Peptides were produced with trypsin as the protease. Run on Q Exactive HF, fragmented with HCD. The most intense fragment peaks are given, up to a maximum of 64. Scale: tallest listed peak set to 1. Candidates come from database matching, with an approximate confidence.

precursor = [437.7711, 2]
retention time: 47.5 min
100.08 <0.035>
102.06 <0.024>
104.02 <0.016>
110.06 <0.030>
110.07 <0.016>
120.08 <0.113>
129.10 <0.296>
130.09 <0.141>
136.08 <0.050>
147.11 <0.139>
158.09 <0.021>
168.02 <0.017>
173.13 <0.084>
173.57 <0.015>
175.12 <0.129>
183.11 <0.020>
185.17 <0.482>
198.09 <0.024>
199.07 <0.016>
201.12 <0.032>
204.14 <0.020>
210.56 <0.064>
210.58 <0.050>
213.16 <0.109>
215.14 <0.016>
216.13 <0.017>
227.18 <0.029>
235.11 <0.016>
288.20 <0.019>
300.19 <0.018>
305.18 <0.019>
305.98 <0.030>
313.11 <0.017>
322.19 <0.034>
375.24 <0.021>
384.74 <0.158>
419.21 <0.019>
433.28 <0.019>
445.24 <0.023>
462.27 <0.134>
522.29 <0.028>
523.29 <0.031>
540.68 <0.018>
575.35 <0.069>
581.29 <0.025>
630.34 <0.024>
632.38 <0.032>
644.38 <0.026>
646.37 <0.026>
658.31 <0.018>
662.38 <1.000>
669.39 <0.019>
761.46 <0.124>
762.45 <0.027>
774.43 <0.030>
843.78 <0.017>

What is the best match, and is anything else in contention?
IVSISSIR - almost certain, 99%

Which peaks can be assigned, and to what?
158.09 → y1-NH3
173.13 → internal SI-CO
175.12 → y1
183.11 → internal SI-H2O
185.17 → a2
201.12 → internal SI
213.16 → b2
288.20 → y2
300.19 → b3
375.24 → y3
445.24 → y4-NH3
462.27 → y4
575.35 → y5
644.38 → y6-H2O
662.38 → y6
761.46 → y7

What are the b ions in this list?
b2 and b3.